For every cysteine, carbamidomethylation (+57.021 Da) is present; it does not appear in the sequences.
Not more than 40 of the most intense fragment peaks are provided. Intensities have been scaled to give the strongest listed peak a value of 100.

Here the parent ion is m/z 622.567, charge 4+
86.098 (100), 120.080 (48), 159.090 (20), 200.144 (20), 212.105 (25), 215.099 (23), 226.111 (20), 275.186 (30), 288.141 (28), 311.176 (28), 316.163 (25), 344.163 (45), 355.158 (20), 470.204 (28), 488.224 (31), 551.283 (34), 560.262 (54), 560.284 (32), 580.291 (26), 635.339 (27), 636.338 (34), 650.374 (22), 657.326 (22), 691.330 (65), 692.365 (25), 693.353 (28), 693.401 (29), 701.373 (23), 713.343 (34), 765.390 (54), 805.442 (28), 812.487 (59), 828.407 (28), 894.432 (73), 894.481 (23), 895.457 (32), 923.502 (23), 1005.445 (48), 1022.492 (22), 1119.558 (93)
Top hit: [+42.0106]-ATFSGPAGPILSLNPQEDVEFQK
Assignment confidence: 90%
Explained intensity: 48% | Order taken from the database: A1-T2, F3-P9, I10-N14, D18-V19, E20-K23
Ion assignments: y4 (551.283); y6 (765.390); y7 (894.432); y8 (1022.492); y9 (1119.558); y9²⁺ (560.262); b2 (215.099); b9 (828.407); y8-NH3 (1005.445); b3-H2O (344.163); b5-H2O (488.224); b8-H2O (713.343); imm(L/I) (86.098); imm(F) (120.080)

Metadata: Sample species: Homo sapiens. The sample: strain: 585A1 induced pluripotent stem cell line; material: cells. Protein cleavage by trypsin. Spectra were acquired on TripleTOF 5600.